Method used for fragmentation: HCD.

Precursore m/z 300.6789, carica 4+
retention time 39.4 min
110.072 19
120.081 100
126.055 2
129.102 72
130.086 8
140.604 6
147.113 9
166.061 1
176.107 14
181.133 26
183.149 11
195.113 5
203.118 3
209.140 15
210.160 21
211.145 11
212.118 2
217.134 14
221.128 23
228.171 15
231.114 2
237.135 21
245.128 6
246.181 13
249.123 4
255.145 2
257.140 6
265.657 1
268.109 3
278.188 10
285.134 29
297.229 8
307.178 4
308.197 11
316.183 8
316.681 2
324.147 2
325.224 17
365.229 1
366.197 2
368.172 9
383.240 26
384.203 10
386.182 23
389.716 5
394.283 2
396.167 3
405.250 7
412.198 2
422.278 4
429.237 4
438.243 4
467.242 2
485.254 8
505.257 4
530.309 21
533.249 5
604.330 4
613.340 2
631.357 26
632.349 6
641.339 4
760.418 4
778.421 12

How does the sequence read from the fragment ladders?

For precursor m/z 300.6789 and charge 4+: neutral mass 1198.686 Da.

Reading the y ions from the C-terminus, with water plus a proton (19.018) as the start:
y1 147.113: +128.095 = K
y2 246.181: +99.068 = V
y3 383.240: +137.059 = H
y4 530.309: +147.069 = F
y5 631.357: +101.048 = T
y6 778.421: +147.064 = F
Whole peptide (MH+) minus the last y ion: 421.27 = a gap, not read here

Series: b; read from: N-terminus; start: a proton (1.007):
b2 228.171: +227.164 = tentatively K + V, order unknown
b3 325.224: +97.053 = P
b4 422.278: +97.054 = P

These singly charged ions give only part of the sequence: [227.164]PPFTFHVK.

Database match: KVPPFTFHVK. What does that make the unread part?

KV weighs 227.163, for the gap of 227.164.
Total: 1198.686 Da calculated, 1198.686 Da from the precursor.

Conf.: very high, 99%
Assigned peaks: 147.113 is y1, 246.181 is y2, 383.240 is y3, 530.309 is y4, 265.657 is y4²⁺, 631.357 is y5, 316.183 is y5²⁺, 778.421 is y6, 389.716 is y6²⁺, 438.243 is y7²⁺, 228.171 is b2, 325.224 is b3, 422.278 is b4, 129.102 is y1-H2O, 130.086 is y1-NH3, 365.229 is y3-H2O, 613.340 is y5-H2O, 307.178 is y5-H2O²⁺, 760.418 is y6-H2O, 429.237 is y7-H2O²⁺, 210.160 is b2-H2O, 211.145 is b2-NH3, 308.197 is b3-NH3, 405.250 is b4-NH3, 297.229 is a3, 394.283 is a4, 195.113 is PP internal, 209.140 is HV-CO internal, 217.134 is PF-CO internal, 221.128 is FT-CO internal, 231.114 is FT-H2O internal, 237.135 is HV internal, 245.128 is PF internal, 249.123 is FT internal, 257.140 is FH-CO internal, 285.134 is FH internal, 368.172 is TFH-H2O internal, 384.203 is FHV internal, 386.182 is TFH internal, 485.254 is TFHV internal, 533.249 is FTFH internal, 110.072 is immonium H, 120.081 is immonium F